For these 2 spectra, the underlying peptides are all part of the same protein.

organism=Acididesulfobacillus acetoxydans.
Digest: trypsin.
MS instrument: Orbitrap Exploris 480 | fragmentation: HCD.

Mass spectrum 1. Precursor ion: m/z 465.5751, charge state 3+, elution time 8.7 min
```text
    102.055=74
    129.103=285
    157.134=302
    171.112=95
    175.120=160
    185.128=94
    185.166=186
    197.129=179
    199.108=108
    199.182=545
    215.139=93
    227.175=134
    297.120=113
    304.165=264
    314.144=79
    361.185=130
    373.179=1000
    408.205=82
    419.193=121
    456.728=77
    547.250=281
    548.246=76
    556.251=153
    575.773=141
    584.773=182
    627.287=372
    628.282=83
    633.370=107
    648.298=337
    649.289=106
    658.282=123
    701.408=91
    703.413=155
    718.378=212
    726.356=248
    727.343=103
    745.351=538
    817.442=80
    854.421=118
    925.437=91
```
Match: LIENAQVAHDER
P(correct): 99%
Identified fragments:
```text
    102.055=74 <immonium E>
    129.103=285 <?>
    157.134=302 <?>
    171.112=95 <?>
    175.120=160 <y_1>
    185.128=94 <?>
    185.166=186 <?>
    197.129=179 <?>
    199.108=108 <?>
    199.182=545 <a_2>
    215.139=93 <?>
    227.175=134 <b_2>
    297.120=113 <?>
    304.165=264 <y_2>
    314.144=79 <y_5^2>
    361.185=130 <?>
    373.179=1000 <?>
    408.205=82 <?>
    419.193=121 <y_3>
    456.728=77 <?>
    547.250=281 <?>
    548.246=76 <?>
    556.251=153 <y_4>
    575.773=141 <y_10-18^2>
    584.773=182 <y_10^2>
    627.287=372 <y_5>
    628.282=83 <?>
    633.370=107 <?>
    648.298=337 <?>
    649.289=106 <?>
    658.282=123 <?>
    701.408=91 <?>
    703.413=155 <?>
    718.378=212 <?>
    726.356=248 <y_6>
    727.343=103 <?>
    745.351=538 <?>
    817.442=80 <?>
    854.421=118 <y_7>
    925.437=91 <y_8>
```

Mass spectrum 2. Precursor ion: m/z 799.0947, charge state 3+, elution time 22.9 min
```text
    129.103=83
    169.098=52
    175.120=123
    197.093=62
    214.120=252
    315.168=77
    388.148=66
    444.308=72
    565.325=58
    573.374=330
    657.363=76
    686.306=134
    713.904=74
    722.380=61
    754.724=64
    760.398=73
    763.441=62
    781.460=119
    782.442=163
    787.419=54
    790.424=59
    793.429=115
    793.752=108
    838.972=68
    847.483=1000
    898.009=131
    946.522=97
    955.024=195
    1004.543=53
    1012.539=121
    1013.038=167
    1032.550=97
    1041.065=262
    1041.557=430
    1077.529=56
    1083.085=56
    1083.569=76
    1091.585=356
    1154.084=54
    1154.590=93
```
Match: VNTGDNTPAVIHYNIVAGDRIR
P(correct): 99%
Identified fragments:
```text
    129.103=83 <?>
    169.098=52 <PA internal>
    175.120=123 <y_1>
    197.093=62 <b_2-17>
    214.120=252 <b_2>
    315.168=77 <b_3>
    388.148=66 <NTGD internal>
    444.308=72 <y_3>
    565.325=58 <?>
    573.374=330 <?>
    657.363=76 <y_11^2>
    686.306=134 <?>
    713.904=74 <y_12^2>
    722.380=61 <?>
    754.724=64 <?>
    760.398=73 <?>
    763.441=62 <y_13^2>
    781.460=119 <?>
    782.442=163 <?>
    787.419=54 <?>
    790.424=59 <?>
    793.429=115 <parent-17^3>
    793.752=108 <?>
    838.972=68 <y_15-17^2>
    847.483=1000 <y_15^2>
    898.009=131 <y_16^2>
    946.522=97 <y_17-17^2>
    955.024=195 <y_17^2>
    1004.543=53 <?>
    1012.539=121 <y_18^2>
    1013.038=167 <y_18^2+i>
    1032.550=97 <y_19-17^2>
    1041.065=262 <y_19^2>
    1041.557=430 <?>
    1077.529=56 <?>
    1083.085=56 <?>
    1083.569=76 <?>
    1091.585=356 <y_20^2>
    1154.084=54 <?>
    1154.590=93 <?>
```

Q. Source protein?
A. Fumarate hydratase (DEACI_0125, A0A8S0W653).

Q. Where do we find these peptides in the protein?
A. LIENAQVAHDER (51-62), VNTGDNTPAVIHYNIVAGDRIR (118-139).

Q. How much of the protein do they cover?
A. Of 285 residues, they cover 34 (12%).